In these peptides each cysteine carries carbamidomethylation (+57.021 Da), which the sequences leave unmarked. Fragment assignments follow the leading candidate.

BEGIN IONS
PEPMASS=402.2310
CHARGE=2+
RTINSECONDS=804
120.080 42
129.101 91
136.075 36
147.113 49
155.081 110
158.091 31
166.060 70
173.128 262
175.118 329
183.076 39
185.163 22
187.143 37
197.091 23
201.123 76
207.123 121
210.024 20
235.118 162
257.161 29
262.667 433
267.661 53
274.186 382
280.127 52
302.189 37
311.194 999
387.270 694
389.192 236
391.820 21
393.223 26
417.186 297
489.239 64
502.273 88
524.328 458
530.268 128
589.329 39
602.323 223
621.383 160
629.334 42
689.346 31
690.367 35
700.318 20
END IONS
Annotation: y1 +R 175.118; y2 +V 274.186; y3 +L 387.270; y4 +H 524.328; y4++ 262.667; y5 +P 621.383; y5++ 311.194; b2 +[Glu->pyro-Glu]-EA 183.076; b3 +P 280.127; b4 +H 417.186; b5 +L 530.268; b6 +V 629.334; y1-NH3 158.091; y2-NH3 257.161; a2 155.081; a4 389.192; a5 502.273; p-H2O++ 393.223; int PH-CO 207.123; int PH 235.118
First choice: [Glu->pyro-Glu]-EAPHLVR 70%
Neutral mass: 802.447 Da

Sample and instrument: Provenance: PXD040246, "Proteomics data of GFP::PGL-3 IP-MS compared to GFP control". organism=Caenorhabditis elegans. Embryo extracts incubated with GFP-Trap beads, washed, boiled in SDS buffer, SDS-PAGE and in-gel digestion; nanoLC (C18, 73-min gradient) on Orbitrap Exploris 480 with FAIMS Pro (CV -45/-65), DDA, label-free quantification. Sample details: material: embryos; treatment: heat stress (26 °C); extract: GFP-Trap immunoprecipitation. The peptides result from digestion with trypsin. The measurements used Orbitrap Exploris 480 as the mass spectrometer and HCD for fragmentation.